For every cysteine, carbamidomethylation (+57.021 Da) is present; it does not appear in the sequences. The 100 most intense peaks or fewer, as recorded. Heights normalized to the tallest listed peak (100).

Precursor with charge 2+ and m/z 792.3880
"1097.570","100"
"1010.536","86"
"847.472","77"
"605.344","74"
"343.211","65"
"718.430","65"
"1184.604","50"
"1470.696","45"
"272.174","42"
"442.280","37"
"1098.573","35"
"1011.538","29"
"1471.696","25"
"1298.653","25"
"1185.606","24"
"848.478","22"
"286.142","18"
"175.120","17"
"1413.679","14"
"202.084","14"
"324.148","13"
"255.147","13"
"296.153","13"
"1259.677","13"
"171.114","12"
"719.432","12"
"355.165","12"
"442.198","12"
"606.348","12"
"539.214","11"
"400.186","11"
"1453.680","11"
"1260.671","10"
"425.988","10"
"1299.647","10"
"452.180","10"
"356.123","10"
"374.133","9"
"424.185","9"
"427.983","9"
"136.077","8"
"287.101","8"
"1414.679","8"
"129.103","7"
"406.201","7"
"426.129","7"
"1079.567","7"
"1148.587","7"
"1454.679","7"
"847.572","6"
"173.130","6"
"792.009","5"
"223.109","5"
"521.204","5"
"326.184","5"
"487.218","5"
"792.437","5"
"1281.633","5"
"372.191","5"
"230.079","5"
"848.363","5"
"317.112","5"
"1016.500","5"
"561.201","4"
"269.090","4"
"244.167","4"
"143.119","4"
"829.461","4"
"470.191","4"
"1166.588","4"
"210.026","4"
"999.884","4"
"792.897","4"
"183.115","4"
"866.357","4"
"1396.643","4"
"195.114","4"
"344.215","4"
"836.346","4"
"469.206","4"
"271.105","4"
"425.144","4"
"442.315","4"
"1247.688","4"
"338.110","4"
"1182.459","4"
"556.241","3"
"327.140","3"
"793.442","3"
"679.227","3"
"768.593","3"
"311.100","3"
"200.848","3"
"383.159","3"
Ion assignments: 175.120 [y1 +R]; 272.174 [y2 +P]; 343.211 [y3 +A]; 442.280 [y4 +V]; 605.344 [y5 +Y]; 718.430 [y6 +L]; 847.472 [y7 +E]; 1010.536 [y8 +Y]; 1097.570 [y9 +S]; 1184.604 [y10 +S]; 1298.653 [y11 +N]; 1413.679 [y12 +D]; 1470.696 [y13 +G]; 171.114 [b2 +IG]; 286.142 [b3 +D]; 400.186 [b4 +N]; 487.218 [b5 +S]; 866.357 [b8 +SYE]; 255.147 [y2-17]; 326.184 [y3-17]; 829.461 [y7-18]; 1079.567 [y9-18]; 1166.588 [y10-18]; 1396.643 [y12-17]; 1453.680 [y13-17]; 383.159 [b4-17]; 469.206 [b5-18]; 470.191 [b5-17]; 556.241 [b6-18]; 143.119 [a2]; 372.191 [a4]; 202.084 [NS internal]; 230.079 [DN internal]; 287.101 [GDN internal]; 317.112 [DNS internal]; 374.133 [GDNS internal]; 406.201 [YEL internal]; 452.180 [NSSY internal]; 136.077 [imm. Y]; 344.215 [y3 isotope]; 606.348 [y5 isotope]; 719.432 [y6 isotope]; 848.478 [y7 isotope]; 1011.538 [y8 isotope]; 1098.573 [y9 isotope]; 1185.606 [y10 isotope]; 1299.647 [y11 isotope]; 1414.679 [y12 isotope]; 1454.679 [y13-17 isotope]; 1471.696 [y13 isotope]
Interpretation: IGDNSSYELYVAPR (almost certain)
Molecular formula: C70H106N18O24 | Calculated mass: 1582.7627 Da | Error: -0.8 ppm | Protein match: Coatomer subunit alpha (LOC113495443, A0A7E5VNQ1) | Taxon: Trichoplusia ni | Precursor neutral mass: 1582.761 Da | Order taken from the database: none

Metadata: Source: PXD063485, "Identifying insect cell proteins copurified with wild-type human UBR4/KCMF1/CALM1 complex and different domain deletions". The sample under study is from Trichoplusia ni. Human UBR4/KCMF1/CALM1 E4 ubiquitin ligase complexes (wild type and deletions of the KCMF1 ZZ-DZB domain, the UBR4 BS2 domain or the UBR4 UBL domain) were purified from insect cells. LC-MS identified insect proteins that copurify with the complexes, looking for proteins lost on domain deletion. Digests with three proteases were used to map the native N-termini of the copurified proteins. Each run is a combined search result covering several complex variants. Sample conditions: strain: High Five cells; material: purified recombinant human UBR4/KCMF1/CALM1 complex with copurified insect proteins; extract: HisTrap affinity and size-exclusion purification. Enzyme used for proteolysis: trypsin. Acquired on Orbitrap Exploris 480 with HCD.